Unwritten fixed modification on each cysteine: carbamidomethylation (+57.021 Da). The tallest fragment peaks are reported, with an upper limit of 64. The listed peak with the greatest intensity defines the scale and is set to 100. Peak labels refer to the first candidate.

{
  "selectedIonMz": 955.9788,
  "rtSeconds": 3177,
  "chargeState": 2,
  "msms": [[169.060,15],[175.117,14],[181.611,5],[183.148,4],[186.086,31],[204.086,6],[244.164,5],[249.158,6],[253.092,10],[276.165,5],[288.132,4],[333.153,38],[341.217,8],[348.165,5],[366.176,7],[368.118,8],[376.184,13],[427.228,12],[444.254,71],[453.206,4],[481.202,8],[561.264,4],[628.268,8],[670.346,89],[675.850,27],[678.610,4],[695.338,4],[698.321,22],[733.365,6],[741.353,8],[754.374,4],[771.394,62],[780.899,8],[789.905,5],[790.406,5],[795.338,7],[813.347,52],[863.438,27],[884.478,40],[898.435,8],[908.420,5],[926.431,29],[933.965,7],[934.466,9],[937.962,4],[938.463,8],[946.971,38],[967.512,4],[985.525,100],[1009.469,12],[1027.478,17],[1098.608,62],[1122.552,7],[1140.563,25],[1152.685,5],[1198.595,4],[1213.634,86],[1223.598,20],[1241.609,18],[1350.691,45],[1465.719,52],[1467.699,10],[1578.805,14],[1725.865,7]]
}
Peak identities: 985.53 is y9, 670.35 is y6, 1213.63 is y11, 444.25 is y4, 1098.61 is y10, 771.39 is y7, 813.35 is b7, 1465.72 is y13, 1350.69 is y12, 884.48 is y8, 946.97 is parent-H2O++, 333.15 is b3, 186.09 is b2, 926.43 is b8, 863.44 is y15++, 675.85 is y12++, 1140.56 is b10, 698.32 is b6, 1223.60 is b11-H2O, 1241.61 is b11, 1027.48 is b9, 169.06 is b2-NH3, 1578.81 is y14, 175.12 is y1, 376.18 is FLD internal, 427.23 is y4-NH3, 1009.47 is b9-H2O, 1467.70 is b13, 253.09 is DH internal, 481.20 is LDHD internal, 898.44 is a8, 368.12 is DHD internal, 780.90 is y14-H2O++, 795.34 is b7-H2O, 366.18 is LDH internal, 1122.55 is b10-H2O, 1725.87 is y15, 733.37 is y13++, 790.41 is y14++ 13C, 908.42 is b8-H2O, 276.17 is y2, 789.91 is y14++, 754.37 is y7-NH3, 967.51 is y9-H2O, 561.26 is b5
Best candidate: GQFLDHDITLTPEPATR, 99%
Chemical formula: C84H131N23O28 | Precursor error: -5.4 ppm | Cleavages seen: 13 of 16 | Protein's organism: Mus musculus | Precursor neutral mass: 1909.943 Da | Peptide ends: one end was not made by the enzyme

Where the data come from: In terms of species, the sample is from Mus musculus. The study asks how the Rac-GEF Tiam1 controls neutrophil adhesion, migration and effector responses. Proteins binding nucleotide-free GST-Rac1-G15A were pulled down from fMLP-stimulated wild type and Tiam1 knockout mouse neutrophils and identified by mass spectrometry. Protease: trypsin. The fragmentation method was HCD, and the measurements were made on Orbitrap Fusion Lumos.